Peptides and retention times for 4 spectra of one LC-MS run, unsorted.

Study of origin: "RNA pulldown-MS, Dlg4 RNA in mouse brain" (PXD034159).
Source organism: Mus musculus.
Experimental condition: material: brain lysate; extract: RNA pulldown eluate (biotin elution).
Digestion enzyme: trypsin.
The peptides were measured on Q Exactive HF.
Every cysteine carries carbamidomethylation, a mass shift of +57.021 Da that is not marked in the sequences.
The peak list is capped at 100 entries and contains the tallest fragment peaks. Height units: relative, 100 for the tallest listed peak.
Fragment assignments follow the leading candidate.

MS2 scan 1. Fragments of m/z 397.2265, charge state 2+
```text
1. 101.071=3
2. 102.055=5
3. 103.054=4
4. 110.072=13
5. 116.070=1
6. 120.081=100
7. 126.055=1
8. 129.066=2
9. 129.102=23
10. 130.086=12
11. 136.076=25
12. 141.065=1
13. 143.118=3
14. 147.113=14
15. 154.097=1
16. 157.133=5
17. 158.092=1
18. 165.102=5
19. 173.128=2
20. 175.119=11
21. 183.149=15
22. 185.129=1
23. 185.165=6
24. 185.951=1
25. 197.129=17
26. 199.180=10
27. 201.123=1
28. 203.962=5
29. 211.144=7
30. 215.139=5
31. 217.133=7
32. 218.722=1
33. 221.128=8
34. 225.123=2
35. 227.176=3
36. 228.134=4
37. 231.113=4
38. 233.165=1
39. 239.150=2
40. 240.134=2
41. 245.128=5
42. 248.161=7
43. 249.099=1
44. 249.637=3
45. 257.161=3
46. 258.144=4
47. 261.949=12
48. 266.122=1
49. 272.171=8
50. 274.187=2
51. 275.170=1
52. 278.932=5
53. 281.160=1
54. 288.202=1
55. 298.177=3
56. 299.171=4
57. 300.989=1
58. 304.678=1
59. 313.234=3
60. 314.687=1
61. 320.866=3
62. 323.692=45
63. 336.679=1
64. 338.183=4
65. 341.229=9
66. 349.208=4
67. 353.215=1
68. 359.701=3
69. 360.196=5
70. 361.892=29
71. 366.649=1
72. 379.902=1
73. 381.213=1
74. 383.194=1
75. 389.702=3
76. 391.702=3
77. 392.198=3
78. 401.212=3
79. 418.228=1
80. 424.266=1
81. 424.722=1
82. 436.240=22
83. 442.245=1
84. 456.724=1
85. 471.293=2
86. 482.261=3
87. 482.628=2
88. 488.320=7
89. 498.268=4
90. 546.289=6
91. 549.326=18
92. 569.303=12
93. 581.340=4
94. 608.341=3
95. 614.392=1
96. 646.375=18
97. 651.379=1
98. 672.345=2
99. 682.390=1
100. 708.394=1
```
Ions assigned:
m/z 147.113: y1
m/z 248.161: y2
m/z 349.208: y3
m/z 436.240: y4
m/z 549.326: y5
m/z 646.375: y6
m/z 323.692: y6 2+
m/z 245.128: b2
m/z 546.289: b5
m/z 129.102: y1-H2O
m/z 130.086: y1-NH3
m/z 418.228: y4-H2O
m/z 314.687: y6-H2O 2+
m/z 217.133: a2
m/z 173.128: int IS-CO
m/z 183.149: int PI-CO
m/z 201.123: int IS
m/z 211.144: int PI
m/z 298.177: int PIS
m/z 120.081: imm F
Candidate: FPISTTK
Estimated probability: 99%
Competing matches: none found
Elution time: 27.6 minutes

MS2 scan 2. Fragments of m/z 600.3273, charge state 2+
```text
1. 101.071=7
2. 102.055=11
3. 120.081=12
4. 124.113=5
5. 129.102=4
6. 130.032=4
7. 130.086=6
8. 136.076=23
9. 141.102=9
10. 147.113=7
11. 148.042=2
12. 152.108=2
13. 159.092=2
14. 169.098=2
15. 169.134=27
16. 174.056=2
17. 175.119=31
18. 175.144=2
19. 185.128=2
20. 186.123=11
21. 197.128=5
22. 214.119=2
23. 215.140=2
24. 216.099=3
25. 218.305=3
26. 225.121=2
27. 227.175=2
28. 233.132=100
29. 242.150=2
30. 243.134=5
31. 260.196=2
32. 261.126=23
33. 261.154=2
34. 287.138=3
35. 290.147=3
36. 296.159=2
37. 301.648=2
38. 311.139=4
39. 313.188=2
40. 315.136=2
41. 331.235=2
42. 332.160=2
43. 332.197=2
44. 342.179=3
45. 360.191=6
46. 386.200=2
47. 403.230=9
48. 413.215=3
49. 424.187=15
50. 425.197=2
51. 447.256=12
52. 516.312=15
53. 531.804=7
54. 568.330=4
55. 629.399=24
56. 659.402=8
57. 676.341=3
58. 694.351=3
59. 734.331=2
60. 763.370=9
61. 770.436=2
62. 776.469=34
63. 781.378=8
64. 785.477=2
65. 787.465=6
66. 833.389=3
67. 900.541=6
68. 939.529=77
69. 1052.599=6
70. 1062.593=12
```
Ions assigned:
m/z 175.119: y1
m/z 290.147: y2
m/z 403.230: y3
m/z 516.312: y4
m/z 629.399: y5
m/z 776.469: y6
m/z 939.529: y7
m/z 1052.599: y8
m/z 261.126: b2
m/z 424.187: b3
m/z 386.200: y3-NH3
m/z 197.128: b2-CH4SO
m/z 360.191: b3-CH4SO
m/z 233.132: a2
m/z 568.330: p-CH4SO 2+
m/z 227.175: int LL
m/z 311.139: int YF
m/z 120.081: imm F
m/z 136.076: imm Y
Candidate: M[+15.9949]IYFLLLDR
Estimated probability: 99%
Competing matches: none found
Elution time: 65.8 minutes

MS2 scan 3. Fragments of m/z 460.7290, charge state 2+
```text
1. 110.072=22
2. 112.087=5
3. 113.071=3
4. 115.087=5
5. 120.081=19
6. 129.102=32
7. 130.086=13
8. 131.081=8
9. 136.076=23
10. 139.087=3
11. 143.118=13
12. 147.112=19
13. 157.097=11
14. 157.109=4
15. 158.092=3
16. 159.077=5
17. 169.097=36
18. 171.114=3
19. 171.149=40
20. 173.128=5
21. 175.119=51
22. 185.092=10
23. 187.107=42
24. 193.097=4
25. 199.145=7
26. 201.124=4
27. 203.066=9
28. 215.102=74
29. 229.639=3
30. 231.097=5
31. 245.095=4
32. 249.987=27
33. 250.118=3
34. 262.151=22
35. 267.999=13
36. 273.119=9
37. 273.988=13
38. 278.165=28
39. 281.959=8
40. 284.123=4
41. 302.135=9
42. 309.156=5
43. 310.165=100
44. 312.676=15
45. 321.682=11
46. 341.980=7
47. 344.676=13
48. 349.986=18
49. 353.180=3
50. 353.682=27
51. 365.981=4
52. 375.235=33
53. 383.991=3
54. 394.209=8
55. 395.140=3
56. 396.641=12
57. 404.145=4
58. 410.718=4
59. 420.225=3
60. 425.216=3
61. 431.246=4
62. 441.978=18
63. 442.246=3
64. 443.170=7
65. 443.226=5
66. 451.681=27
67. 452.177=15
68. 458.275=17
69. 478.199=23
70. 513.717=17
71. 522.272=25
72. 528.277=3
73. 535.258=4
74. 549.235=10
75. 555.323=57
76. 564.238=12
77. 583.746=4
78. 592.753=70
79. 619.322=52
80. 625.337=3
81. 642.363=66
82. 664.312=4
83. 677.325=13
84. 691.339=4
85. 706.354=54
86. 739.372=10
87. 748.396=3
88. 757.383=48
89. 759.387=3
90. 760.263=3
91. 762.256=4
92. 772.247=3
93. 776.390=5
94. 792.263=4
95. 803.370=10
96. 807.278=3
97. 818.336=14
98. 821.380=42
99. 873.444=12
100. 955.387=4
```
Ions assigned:
m/z 175.119: y1
m/z 262.151: y2
m/z 375.235: y3
m/z 522.272: y4
m/z 619.322: y5
m/z 310.165: y5 2+
m/z 706.354: y6
m/z 353.682: y6 2+
m/z 821.380: y7
m/z 215.102: b2
m/z 302.135: b3
m/z 157.109: y1-H2O
m/z 158.092: y1-NH3
m/z 458.275: y4-CH4SO
m/z 555.323: y5-CH4SO
m/z 278.165: y5-CH4SO 2+
m/z 321.682: y6-CH4SO 2+
m/z 344.676: y6-H2O 2+
m/z 757.383: y7-CH4SO
m/z 803.370: y7-H2O
m/z 284.123: b3-H2O
m/z 187.107: a2
m/z 112.087: imm R-NH3
Candidate: VDSPM[+15.9949]LSR
Estimated probability: 99%
Competing matches: none found
Elution time: 21.0 minutes

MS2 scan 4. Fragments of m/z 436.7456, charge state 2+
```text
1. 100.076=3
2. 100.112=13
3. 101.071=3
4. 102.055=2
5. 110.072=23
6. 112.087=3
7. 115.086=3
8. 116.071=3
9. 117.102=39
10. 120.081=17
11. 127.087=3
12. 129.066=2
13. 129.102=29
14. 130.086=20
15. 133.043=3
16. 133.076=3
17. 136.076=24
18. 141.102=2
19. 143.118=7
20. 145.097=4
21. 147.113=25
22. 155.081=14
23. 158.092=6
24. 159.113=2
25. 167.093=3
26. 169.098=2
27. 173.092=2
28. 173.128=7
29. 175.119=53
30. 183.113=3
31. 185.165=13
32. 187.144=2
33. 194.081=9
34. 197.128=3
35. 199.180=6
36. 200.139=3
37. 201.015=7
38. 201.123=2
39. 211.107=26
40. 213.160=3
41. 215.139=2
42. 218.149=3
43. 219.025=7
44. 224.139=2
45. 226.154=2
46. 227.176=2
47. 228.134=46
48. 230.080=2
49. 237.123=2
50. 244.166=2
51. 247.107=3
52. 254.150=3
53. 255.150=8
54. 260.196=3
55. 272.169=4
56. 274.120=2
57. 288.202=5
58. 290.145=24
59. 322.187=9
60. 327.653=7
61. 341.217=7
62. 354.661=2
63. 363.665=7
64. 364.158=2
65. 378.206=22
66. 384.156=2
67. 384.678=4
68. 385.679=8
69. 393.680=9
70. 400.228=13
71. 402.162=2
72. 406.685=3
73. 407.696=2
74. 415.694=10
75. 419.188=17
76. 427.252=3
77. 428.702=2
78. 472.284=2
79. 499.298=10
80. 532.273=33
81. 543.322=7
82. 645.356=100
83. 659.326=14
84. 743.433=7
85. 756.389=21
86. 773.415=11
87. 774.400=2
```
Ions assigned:
m/z 175.119: y1
m/z 290.145: y2
m/z 419.188: y3
m/z 532.273: y4
m/z 645.356: y5
m/z 773.415: y6
m/z 228.134: b2
m/z 341.217: b3
m/z 158.092: y1-NH3
m/z 402.162: y3-NH3
m/z 756.389: y6-NH3
m/z 378.206: y6-H2O 2+
m/z 211.107: b2-NH3
m/z 200.139: a2
m/z 199.180: int LI-CO
m/z 227.176: int LI
m/z 101.071: imm Q
m/z 102.055: imm E
m/z 112.087: imm R-NH3
Candidate: VQLIEDR
Estimated probability: 99%
Competing matches: none found
Elution time: 27.8 minutes